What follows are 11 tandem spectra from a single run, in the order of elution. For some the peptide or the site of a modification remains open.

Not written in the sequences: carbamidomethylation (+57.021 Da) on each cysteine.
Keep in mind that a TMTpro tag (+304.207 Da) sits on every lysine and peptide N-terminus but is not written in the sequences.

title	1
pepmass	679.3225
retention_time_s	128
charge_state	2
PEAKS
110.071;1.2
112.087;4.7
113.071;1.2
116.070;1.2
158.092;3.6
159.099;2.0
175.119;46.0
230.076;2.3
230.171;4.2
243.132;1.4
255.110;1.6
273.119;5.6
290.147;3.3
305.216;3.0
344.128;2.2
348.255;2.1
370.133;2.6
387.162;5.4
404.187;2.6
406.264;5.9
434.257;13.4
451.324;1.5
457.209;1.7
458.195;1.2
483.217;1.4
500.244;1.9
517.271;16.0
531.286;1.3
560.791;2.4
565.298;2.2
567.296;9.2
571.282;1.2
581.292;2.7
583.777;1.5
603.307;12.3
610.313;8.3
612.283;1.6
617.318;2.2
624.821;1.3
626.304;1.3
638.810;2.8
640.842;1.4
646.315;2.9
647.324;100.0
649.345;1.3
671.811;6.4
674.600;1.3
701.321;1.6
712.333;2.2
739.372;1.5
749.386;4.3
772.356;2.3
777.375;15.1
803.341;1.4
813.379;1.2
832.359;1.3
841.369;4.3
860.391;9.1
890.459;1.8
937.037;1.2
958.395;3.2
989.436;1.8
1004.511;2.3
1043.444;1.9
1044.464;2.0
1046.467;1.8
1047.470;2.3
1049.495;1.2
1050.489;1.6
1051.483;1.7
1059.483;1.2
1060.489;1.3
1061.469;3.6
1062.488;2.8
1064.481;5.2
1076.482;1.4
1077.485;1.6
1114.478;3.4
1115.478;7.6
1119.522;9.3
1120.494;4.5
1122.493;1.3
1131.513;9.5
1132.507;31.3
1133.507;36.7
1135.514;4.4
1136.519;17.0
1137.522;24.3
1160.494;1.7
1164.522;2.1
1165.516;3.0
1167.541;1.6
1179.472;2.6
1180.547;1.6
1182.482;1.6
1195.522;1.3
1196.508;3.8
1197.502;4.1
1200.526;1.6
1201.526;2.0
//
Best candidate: EMM(ox)ELNDR
Estimated confidence: tentative
Runners-up: EM(ox)MELNDR, tentative
The fragments leave the site open.
Assigned peaks for the first candidate: 112.087 [imm. R-NH3], 158.092 [y1-NH3+], 175.119 [y1+], 273.119 [y2-NH3+], 290.147 [y2+], 305.216 [whole tag], 387.162 [y3-NH3+], 404.187 [y3+], 406.264 [a1+], 434.257 [b1+], 500.244 [y4-NH3+], 517.271 [y4+], 565.298 [b2+], 646.315 [y5+], 647.324 [prec-CH4SO++], 712.333 [b3+], 777.375 [b4-CH4SO+], 813.379 [a4+], 841.369 [b4+], 860.391 [y7-CH4SO+], 890.459 [b5-CH4SO+], 1050.489 [b6-H2O+], 1051.483 [b6-NH3+], 1165.516 [b7-H2O+]

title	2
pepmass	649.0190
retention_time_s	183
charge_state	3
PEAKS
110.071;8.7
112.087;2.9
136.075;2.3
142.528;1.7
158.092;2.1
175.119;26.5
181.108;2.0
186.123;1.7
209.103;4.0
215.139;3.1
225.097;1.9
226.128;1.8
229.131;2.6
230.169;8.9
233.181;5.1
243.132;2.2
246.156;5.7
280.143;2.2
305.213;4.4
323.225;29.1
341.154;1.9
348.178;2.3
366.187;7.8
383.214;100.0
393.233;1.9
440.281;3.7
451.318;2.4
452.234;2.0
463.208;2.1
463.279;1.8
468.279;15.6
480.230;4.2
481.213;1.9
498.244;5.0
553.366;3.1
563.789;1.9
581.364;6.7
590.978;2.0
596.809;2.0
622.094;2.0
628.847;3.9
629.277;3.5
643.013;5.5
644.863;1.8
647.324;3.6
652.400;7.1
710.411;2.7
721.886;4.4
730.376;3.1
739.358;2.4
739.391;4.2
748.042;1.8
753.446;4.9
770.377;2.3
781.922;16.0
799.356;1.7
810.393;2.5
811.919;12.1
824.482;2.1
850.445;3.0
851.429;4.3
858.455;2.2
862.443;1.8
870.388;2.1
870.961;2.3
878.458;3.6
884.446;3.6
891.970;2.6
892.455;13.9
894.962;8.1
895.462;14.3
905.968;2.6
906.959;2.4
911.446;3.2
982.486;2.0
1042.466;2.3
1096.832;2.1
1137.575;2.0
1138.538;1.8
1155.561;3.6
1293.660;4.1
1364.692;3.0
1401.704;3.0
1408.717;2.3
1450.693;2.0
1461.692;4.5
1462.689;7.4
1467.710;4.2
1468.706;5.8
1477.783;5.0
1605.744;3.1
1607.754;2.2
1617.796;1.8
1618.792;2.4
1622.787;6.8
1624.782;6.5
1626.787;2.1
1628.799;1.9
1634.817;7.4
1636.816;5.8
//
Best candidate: YLRAAAGGTRGSN(-nh3)HAR
Estimated confidence: speculative
Assigned peaks: 110.071 [imm. H], 112.087 [imm. R-NH3], 136.075 [imm. Y], 158.092 [y1-NH3+], 175.119 [y1+], 181.108 [HA-CO internal], 209.103 [HA internal], 229.131 [y2-NH3+], 246.156 [y2+], 305.213 [whole tag], 366.187 [y3-NH3+], 383.214 [y3+], 440.281 [a1+], 463.208 [y4-NH3+], 468.279 [b1+], 480.230 [y4+], 498.244 [y10++], 553.366 [a2+], 581.364 [b2+], 643.013 [prec-H2O+++], 730.376 [y15-H2O++], 739.391 [y15++], 781.922 [b13++], 850.445 [b14++], 1364.692 [y14+], 1477.783 [y15+]

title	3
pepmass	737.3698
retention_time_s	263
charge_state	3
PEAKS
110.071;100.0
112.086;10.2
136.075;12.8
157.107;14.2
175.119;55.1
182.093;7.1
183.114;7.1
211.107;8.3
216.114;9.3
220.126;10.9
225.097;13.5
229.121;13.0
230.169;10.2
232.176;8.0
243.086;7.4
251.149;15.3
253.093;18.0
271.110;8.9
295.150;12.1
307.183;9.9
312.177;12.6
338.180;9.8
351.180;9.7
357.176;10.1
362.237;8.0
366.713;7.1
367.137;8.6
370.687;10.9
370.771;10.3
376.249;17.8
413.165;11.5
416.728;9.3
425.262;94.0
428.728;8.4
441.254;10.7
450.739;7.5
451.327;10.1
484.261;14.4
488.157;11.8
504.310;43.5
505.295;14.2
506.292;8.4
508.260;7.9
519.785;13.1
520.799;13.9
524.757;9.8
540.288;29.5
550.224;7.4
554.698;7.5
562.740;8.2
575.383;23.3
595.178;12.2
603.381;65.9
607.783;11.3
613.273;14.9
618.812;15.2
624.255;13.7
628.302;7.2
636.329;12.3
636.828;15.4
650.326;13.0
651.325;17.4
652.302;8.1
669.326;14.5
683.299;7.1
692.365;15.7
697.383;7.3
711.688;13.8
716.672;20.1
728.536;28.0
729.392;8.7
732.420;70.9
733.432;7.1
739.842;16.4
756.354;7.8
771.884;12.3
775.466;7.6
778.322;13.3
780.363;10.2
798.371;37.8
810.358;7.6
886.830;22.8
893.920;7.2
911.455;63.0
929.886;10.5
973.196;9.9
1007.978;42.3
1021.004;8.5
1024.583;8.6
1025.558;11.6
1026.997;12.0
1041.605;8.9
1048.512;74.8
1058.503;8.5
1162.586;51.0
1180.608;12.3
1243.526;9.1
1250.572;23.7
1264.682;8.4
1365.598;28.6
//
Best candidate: AQVQ(deam)LDSDHLEEDIHR
Estimated confidence: firm
Assigned peaks: 110.071 [imm. H], 112.086 [imm. R-NH3], 157.107 [y1-H2O+], 175.119 [y1+], 225.097 [DH-CO internal], 251.149 [HL internal], 253.093 [DH internal], 295.150 [y2-NH3+], 312.177 [y2+], 357.176 [QVQ(deam) internal], 376.249 [b1+], 425.262 [y3+], 504.310 [b2+], 524.757 [y8++], 540.288 [y4+], 575.383 [a3+], 603.381 [b3+], 650.326 [b9++], 651.325 [y5-H2O+], 652.302 [y5-NH3+], 669.326 [y5+], 683.299 [y11++], 732.420 [b4+], 739.842 [y12++], 780.363 [y6-H2O+], 798.371 [y6+], 911.455 [y7+], 1048.512 [y8+], 1162.586 [b8+], 1250.572 [y10+], 1365.598 [y11+]

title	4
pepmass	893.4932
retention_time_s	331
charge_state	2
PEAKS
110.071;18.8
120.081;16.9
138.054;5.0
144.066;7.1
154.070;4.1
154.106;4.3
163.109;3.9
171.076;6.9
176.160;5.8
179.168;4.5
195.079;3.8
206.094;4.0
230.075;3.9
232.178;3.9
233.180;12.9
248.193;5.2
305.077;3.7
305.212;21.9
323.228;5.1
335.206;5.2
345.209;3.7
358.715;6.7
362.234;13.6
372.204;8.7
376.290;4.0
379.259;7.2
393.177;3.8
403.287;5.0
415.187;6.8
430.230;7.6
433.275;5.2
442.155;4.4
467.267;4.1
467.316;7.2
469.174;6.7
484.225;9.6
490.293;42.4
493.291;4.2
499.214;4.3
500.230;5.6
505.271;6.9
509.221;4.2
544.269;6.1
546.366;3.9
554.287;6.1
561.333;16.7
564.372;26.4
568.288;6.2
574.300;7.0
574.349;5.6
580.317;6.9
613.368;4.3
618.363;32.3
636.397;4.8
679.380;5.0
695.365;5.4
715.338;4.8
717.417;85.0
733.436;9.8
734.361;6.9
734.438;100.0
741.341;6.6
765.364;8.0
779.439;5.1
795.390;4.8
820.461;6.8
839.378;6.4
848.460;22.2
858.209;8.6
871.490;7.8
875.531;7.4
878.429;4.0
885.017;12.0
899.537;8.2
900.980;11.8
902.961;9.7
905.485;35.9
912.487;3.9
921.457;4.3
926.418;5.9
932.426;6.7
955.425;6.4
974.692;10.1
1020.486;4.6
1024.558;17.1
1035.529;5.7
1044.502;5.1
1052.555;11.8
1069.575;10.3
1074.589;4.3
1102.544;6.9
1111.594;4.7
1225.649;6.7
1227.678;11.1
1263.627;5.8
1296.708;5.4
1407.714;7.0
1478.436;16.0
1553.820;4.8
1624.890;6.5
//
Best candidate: GQAGVMGFP(ox)GP(ox)K
Estimated confidence: fair
Assigned peaks: 120.081 [imm. F], 171.076 [P(ox)G internal], 305.212 [whole tag], 362.234 [b1+], 490.293 [b2+], 561.333 [b3+], 564.372 [y2+], 618.363 [b4+], 717.417 [b5+], 734.438 [y4+], 848.460 [b6+], 905.485 [b7+], 1024.558 [a8+], 1035.529 [b8-NH3+], 1052.555 [b8+], 1069.575 [y7+], 1225.649 [y9+], 1296.708 [y10+], 1407.714 [y11-NH3+]

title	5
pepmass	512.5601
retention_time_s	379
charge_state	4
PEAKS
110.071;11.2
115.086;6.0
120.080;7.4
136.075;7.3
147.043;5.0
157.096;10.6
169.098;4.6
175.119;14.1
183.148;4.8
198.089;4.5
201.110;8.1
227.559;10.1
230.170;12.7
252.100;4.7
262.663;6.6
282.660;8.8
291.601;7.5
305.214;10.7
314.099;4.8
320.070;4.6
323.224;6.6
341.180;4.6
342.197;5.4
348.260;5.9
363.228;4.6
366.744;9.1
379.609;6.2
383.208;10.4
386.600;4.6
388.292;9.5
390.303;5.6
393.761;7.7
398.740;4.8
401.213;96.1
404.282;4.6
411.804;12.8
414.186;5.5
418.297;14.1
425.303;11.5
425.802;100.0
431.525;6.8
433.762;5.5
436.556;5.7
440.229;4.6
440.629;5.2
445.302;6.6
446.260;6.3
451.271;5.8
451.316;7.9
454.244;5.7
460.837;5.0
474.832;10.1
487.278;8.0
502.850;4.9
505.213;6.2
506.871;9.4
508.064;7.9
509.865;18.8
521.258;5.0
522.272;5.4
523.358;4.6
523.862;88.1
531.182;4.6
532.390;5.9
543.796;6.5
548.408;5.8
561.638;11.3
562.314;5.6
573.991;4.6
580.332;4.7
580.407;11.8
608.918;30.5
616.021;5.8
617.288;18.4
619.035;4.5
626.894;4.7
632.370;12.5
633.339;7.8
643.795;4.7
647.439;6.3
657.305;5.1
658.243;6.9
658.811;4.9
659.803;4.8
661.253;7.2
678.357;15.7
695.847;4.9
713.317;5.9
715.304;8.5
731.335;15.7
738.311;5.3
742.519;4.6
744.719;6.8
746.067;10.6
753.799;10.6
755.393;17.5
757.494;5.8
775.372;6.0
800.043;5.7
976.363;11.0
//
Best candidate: LKPVIGVNTDPER isolated at M+1
Estimated confidence: firm
Assigned peaks: 157.096 [GV internal], 175.119 [y1+], 201.110 [y3++], 305.214 [whole tag], 383.208 [y3-H2O+], 390.303 [a1+], 401.213 [y3+], 418.297 [b1+], 425.802 [b2++], 523.862 [b4++], 580.407 [b5++], 608.918 [b6++], 617.288 [y5+], 713.317 [y6-H2O+], 731.335 [y6+]

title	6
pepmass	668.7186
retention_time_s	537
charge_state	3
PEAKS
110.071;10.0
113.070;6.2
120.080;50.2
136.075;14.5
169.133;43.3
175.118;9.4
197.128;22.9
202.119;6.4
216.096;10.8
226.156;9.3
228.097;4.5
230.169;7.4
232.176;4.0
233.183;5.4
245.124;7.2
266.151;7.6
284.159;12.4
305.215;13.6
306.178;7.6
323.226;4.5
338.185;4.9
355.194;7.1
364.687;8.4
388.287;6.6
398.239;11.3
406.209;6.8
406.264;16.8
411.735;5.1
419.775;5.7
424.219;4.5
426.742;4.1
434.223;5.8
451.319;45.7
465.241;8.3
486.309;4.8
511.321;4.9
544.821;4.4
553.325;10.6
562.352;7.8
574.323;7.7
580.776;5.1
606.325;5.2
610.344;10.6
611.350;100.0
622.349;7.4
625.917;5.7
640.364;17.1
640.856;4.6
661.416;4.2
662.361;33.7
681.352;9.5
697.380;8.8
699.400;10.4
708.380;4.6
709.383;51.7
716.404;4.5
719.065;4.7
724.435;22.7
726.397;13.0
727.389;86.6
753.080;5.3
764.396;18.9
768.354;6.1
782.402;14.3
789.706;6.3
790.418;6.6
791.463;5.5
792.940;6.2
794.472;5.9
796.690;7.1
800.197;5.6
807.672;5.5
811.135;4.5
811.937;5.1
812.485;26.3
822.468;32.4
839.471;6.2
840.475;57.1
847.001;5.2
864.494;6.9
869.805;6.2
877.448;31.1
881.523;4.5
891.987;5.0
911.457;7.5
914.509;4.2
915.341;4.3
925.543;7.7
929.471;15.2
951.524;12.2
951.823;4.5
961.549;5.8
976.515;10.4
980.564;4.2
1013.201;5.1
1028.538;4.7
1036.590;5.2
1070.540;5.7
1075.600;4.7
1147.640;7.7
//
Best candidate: TFSSIPVSRICK isolated at M+1
Estimated confidence: good
Assigned peaks: 120.080 [imm. F], 169.133 [PV-CO internal], 197.128 [PV internal], 266.151 [PVS-H2O internal], 284.159 [PVS internal], 305.215 [whole tag], 306.178 [y2++], 406.264 [b1+], 451.319 [y1+], 553.325 [b2+], 611.350 [y2+], 622.349 [b3-H2O+], 640.364 [b3+], 699.400 [a4+], 709.383 [b4-H2O+], 724.435 [y3+], 727.389 [b4+], 812.485 [a5+], 822.468 [b5-H2O+], 840.475 [b5+], 1036.590 [b7+]

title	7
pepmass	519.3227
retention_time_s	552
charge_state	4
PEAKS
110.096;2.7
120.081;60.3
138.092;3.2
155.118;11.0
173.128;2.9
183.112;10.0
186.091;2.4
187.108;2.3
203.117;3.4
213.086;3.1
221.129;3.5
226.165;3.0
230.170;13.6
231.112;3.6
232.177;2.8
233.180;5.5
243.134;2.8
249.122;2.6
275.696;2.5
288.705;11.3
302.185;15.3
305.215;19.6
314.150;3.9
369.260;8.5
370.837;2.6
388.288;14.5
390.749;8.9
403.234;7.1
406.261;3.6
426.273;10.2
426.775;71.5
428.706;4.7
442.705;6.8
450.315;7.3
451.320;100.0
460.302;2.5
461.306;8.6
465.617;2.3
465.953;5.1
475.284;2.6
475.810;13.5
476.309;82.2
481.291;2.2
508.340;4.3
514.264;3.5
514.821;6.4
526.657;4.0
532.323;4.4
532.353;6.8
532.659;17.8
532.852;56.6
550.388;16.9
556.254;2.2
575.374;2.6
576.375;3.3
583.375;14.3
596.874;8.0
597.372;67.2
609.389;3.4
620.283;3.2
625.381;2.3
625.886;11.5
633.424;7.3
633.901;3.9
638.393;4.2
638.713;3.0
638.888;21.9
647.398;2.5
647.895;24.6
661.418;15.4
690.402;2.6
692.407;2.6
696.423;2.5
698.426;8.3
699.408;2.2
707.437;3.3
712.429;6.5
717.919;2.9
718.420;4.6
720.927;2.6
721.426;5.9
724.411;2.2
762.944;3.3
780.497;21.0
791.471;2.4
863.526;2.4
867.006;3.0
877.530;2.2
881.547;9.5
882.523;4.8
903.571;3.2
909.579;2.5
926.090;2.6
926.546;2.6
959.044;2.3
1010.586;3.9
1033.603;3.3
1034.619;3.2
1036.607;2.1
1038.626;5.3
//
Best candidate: KDVLETFT(-h2o)VK
Estimated confidence: good
Assigned peaks: 120.081 [imm. F], 155.118 [T(-h2o)V-CO internal], 183.112 [T(-h2o)V internal], 203.117 [FT(-h2o)-CO internal], 221.129 [TF-CO internal], 226.165 [y1++], 231.112 [FT(-h2o) internal], 243.134 [LE internal], 249.122 [TF internal], 275.696 [y2++], 305.215 [whole tag], 369.260 [b1++], 390.749 [y4++], 426.775 [b2++], 451.320 [y1+], 476.309 [b3++], 514.821 [prec-H2O++++], 532.852 [b4++], 550.388 [y2+], 597.372 [b5++], 633.424 [y3+], 638.888 [b6-H2O++], 647.895 [b6++], 712.429 [b7-H2O++], 721.426 [b7++], 762.944 [b8++], 780.497 [y4+], 863.526 [y5-H2O+], 881.547 [y5+], 1010.586 [y6+]

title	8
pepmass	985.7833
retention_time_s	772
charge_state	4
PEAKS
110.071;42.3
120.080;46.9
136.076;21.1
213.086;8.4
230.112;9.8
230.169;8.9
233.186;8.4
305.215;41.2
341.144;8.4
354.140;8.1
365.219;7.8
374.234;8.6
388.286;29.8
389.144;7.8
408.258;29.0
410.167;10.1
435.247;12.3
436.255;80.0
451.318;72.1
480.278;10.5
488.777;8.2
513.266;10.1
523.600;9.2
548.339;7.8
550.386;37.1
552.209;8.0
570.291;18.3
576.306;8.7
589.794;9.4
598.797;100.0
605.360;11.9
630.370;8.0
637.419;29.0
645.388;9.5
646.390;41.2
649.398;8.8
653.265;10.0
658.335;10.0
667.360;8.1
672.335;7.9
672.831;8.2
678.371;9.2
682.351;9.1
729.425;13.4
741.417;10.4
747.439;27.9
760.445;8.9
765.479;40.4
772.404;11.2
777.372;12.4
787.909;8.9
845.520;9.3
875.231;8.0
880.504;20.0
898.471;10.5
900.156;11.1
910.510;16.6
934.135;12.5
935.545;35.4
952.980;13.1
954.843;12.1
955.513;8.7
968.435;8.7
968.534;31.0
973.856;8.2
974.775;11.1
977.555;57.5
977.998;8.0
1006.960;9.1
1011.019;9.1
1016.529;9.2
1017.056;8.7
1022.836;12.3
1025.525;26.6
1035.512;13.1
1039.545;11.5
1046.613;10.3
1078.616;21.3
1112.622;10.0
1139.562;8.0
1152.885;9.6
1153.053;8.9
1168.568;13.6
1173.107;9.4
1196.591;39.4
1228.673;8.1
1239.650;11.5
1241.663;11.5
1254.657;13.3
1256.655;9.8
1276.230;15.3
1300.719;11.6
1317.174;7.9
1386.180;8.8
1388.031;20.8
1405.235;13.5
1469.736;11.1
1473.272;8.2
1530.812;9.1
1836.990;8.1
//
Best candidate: MPITYDNGFLFIHTDKPVYTPDQSVK isolated at M+1
Estimated confidence: firm
Assigned peaks: 110.071 [imm. H], 120.080 [imm. F], 136.076 [imm. Y], 213.086 [PD internal], 305.215 [whole tag], 341.144 [PDQ internal], 354.140 [HTD internal], 374.234 [y4-H2O++], 408.258 [a1+], 436.255 [b1+], 451.318 [y1+], 480.278 [y6-H2O++], 548.339 [DK internal], 550.386 [y2+], 637.419 [y3+], 645.388 [DKP internal], 646.390 [b3+], 729.425 [b4-H2O+], 747.439 [b4+], 765.479 [y4+], 880.504 [y5+], 900.156 [b18+++], 910.510 [b5+], 935.545 [y11++], 977.555 [y6+], 977.998 [b14++], 1025.525 [b6+], 1035.512 [b15++], 1078.616 [y7+], 1139.562 [b7+], 1196.591 [b8+], 1241.663 [y8+], 1473.272 [b20-NH3++]

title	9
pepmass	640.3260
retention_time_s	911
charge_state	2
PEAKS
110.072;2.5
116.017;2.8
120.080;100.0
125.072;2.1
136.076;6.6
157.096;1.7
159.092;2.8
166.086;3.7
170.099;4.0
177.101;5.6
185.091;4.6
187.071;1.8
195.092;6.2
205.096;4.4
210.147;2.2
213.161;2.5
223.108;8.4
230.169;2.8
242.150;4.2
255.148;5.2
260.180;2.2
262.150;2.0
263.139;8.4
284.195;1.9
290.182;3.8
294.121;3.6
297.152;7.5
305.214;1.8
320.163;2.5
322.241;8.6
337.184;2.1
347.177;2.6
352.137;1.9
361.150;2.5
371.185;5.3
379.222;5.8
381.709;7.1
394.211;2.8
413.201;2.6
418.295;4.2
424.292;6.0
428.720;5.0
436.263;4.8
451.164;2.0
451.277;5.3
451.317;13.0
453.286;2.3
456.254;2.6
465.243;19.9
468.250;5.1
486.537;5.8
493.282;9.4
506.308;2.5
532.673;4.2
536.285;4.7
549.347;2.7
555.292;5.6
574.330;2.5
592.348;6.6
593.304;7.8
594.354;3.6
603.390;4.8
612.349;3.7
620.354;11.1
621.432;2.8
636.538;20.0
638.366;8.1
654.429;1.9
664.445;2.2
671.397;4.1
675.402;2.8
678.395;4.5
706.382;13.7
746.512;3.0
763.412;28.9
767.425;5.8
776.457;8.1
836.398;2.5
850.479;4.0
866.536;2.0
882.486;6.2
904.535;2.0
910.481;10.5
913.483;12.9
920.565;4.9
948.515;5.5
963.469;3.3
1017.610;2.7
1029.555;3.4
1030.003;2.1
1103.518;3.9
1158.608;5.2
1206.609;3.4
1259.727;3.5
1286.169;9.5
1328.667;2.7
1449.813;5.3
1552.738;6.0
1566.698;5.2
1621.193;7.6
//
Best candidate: CQLGFFGF
Estimated confidence: firm
Assigned peaks: 120.080 [imm. F], 166.086 [y1+], 205.096 [y2-H2O+], 223.108 [y2+], 305.214 [whole tag], 465.243 [b1+], 593.304 [b2+], 678.395 [a3+], 706.382 [b3+], 763.412 [b4+], 882.486 [a5+], 910.481 [b5+]

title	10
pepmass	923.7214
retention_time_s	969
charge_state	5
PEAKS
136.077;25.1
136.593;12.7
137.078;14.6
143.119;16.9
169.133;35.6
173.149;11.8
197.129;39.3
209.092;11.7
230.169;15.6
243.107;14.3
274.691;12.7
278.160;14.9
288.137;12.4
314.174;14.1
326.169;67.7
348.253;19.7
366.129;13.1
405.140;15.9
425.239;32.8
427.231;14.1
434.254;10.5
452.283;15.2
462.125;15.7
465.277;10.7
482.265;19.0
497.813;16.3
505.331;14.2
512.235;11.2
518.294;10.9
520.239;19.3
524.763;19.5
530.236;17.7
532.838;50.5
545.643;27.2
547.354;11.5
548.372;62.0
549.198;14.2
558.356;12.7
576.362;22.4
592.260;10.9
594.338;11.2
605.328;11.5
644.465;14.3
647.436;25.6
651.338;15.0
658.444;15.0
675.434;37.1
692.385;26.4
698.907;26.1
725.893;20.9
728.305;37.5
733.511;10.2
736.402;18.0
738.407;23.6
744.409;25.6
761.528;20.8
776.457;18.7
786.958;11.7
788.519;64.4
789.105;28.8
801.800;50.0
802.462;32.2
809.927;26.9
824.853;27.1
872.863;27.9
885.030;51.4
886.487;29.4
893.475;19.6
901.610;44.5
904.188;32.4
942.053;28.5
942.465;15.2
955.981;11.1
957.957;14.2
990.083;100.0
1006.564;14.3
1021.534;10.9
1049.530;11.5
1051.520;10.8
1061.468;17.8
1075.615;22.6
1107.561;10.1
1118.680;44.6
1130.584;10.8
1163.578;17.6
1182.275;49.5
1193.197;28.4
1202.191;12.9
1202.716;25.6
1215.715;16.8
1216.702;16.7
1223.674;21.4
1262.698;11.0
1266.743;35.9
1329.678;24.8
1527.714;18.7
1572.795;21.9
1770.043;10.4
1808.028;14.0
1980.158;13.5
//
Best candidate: LASVLLYSDYGIGEVPVEPLDVPLPSTIRPASPVAGSPK isolated at M+2
Estimated confidence: tentative
Assigned peaks: 136.077 [imm. Y], 274.691 [y2++], 326.169 [EVP internal], 366.129 [YSD internal], 425.239 [EVPV internal], 548.372 [y2+], 558.356 [b3-H2O+], 576.362 [b3+], 647.436 [a4+], 651.338 [PVEPLD internal], 675.434 [b4+], 788.519 [b5+], 801.800 [y21+++], 885.030 [y15++], 901.610 [b6+], 990.083 [y17++], 1193.197 [y21-H2O++], 1202.191 [y21++], 1266.743 [b9+]

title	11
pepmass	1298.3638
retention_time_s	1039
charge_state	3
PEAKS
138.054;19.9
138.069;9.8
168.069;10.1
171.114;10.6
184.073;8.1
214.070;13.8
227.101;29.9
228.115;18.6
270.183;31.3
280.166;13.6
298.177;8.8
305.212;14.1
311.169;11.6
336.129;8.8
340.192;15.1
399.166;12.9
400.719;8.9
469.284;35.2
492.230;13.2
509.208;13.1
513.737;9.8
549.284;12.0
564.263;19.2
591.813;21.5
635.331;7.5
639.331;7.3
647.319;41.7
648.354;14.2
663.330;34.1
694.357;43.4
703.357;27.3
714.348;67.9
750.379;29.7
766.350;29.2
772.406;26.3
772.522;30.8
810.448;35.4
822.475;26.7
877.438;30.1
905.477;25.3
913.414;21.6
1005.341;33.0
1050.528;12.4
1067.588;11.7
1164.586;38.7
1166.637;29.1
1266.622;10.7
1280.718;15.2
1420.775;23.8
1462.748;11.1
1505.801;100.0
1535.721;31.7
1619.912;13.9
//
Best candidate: QDSLSSQNQLGVLPLSWDIPELVNMGQWK isolated at M+2
Estimated confidence: fair
Assigned peaks: 305.212 [whole tag], 635.331 [b3+], 822.475 [y4+], 1050.528 [b7+], 1164.586 [b8+], 1166.637 [y7+], 1462.748 [b11+], 1505.801 [y10+]

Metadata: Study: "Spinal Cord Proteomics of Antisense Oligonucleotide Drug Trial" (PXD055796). The sample under study is from Homo sapiens. Sample conditions: run type: fraction series; material: spinal cord tissue; extract: high-pH reversed-phase peptide fraction; fraction: 23. Protein cleavage by trypsin. The peptide ions were fragmented by HCD; the mass spectrometer was Orbitrap Astral.